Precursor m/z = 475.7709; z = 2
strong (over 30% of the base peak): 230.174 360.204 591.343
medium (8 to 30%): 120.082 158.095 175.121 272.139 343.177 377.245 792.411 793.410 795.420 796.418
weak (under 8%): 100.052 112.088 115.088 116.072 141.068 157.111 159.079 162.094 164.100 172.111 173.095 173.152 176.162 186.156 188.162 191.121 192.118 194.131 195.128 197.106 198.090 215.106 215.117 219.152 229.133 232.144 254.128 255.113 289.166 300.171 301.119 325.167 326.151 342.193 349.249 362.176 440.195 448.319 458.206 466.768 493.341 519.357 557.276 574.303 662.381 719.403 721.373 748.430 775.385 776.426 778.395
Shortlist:
  (+229.16)-FVDAGGR (0.95)
PTMs: a TMT 6/10/11-plex tag on the N-terminus | Chemical formula: C39[13C]4H68N11[15N]O12 | Monoisotopic mass: 949.5184 Da | Backbone bonds with an ion: 5 of 6 | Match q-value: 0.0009 | Source protein: Large ribosomal subunit protein bL31 (rpmE, B8FZ78) | Protein positions: 49-55 | Protein's organism: Desulfitobacterium hafniense
Explained peaks: {"175.121": "y1+", "232.144": "y2+", "289.166": "y3+", "360.204": "y4+", "574.303": "y6+", "377.245": "b1+", "591.343": "b3+", "662.381": "b4+", "719.403": "b5+", "776.426": "b6+", "157.111": "y1-H2O+", "158.095": "y1-NH3+", "215.117": "y2-NH3+", "272.139": "y3-NH3+", "342.193": "y4-H2O+", "343.177": "y4-NH3+", "458.206": "y5-NH3+", "557.276": "y6-NH3+", "349.249": "a1+", "448.319": "a2+", "748.430": "a6+", "466.768": "parent-H2O++", "215.106": "VD internal", "301.119": "DAGG internal", "112.088": "imm. R-NH3", "120.082": "imm. F", "230.174": "intact tag"}

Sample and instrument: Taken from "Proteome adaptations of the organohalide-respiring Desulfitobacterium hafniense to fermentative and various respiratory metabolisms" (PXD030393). This one is from Desulfitobacterium hafniense DCB-2. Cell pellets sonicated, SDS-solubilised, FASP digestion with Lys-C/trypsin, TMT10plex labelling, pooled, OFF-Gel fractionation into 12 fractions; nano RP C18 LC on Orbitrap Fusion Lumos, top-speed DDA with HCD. The sample: strain: DCB-2; material: cells; extract: OFF-Gel peptide fraction; fraction: 05. Proteins were proteolysed with trypsin. Acquired on Orbitrap Fusion Lumos with HCD.